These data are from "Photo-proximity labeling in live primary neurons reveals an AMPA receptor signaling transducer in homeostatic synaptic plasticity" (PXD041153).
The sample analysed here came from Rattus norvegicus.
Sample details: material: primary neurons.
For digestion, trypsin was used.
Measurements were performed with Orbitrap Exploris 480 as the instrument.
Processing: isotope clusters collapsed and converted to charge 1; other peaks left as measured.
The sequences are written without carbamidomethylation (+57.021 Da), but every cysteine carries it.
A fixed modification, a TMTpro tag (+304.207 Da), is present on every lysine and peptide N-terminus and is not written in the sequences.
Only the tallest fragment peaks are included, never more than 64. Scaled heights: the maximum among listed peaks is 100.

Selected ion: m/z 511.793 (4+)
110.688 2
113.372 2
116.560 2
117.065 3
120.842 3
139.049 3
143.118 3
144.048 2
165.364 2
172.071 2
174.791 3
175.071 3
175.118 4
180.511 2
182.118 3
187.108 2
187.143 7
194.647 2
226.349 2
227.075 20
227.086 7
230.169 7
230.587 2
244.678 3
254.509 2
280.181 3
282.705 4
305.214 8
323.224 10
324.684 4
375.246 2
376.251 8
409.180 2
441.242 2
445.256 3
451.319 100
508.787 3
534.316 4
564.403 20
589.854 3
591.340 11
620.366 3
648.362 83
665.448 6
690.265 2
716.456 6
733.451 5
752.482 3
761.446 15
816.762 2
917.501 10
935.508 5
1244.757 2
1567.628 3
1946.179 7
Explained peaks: 451.319 [y1 +K] | 564.403 [y2 +I] | 282.705 [y2(2+)] | 665.448 [y3 +T] | 752.482 [y4 +S] | 376.251 [b1 +A] | 534.316 [b3 +TG] | 591.340 [b4 +G] | 648.362 [b5 +G] | 761.446 [b6 +L] | 935.508 [b8 +SS] | 917.501 [b8-H2O] | 620.366 [a5] | 733.451 [a6] | 172.071 [internal-GGG] | 175.071 [internal-SS] | 187.108 [internal-SV] | 305.214 [whole tag]
Proposed peptide: ATGGGLSSVGGGSSTIK (0.99)
Mods: only the fixed ones
Calculated mass: 2043.1457 Da
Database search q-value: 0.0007
Taxon: Homo sapiens
Precursor neutral mass: 2043.143 Da